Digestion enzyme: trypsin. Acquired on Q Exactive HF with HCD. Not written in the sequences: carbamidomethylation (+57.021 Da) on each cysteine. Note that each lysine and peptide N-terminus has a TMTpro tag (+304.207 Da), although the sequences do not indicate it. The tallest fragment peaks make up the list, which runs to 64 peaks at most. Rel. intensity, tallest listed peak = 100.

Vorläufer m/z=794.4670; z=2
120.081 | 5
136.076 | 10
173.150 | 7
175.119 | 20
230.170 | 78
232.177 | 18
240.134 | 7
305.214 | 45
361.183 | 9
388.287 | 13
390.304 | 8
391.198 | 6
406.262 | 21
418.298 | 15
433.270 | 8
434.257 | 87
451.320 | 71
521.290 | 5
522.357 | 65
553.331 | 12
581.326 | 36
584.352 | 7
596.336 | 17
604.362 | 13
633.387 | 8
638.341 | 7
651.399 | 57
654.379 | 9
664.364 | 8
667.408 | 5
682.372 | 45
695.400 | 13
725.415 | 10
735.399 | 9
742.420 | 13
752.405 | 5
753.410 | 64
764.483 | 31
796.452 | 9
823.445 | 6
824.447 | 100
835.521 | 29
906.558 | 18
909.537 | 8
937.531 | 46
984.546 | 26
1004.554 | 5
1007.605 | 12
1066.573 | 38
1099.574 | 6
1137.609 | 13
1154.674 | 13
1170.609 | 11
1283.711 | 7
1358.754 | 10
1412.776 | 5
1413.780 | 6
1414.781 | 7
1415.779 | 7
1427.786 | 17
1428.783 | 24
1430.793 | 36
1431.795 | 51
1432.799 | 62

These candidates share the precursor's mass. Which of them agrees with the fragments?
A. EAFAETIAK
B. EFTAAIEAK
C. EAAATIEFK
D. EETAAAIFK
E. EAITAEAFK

Select B (EFTAAIEAK). Series b and y, matched ions: 7 for A, 16 for B, 4 for C, 4 for D and 4 for E.

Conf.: very high
Assigned peaks:
- 824.447: b5
- 434.257: b1
- 451.320: y1
- 522.357: y2
- 753.410: b4
- 651.399: y3
- 937.531: b6
- 305.214: whole tag
- 682.372: b3
- 1066.573: b7
- 581.326: b2
- 764.483: y4
- 835.521: y5
- 406.262: a1
- 906.558: y6
- 1137.609: b8
- 1154.674: y8
- 553.331: a2
- 1007.605: y7
- 725.415: a4
- 735.399: b4-18
- 796.452: a5
- 654.379: a3
- 633.387: y3-18
- 909.537: a6
- 664.364: b3-18
- 391.198: internal-FTAA
- 120.081: immonium F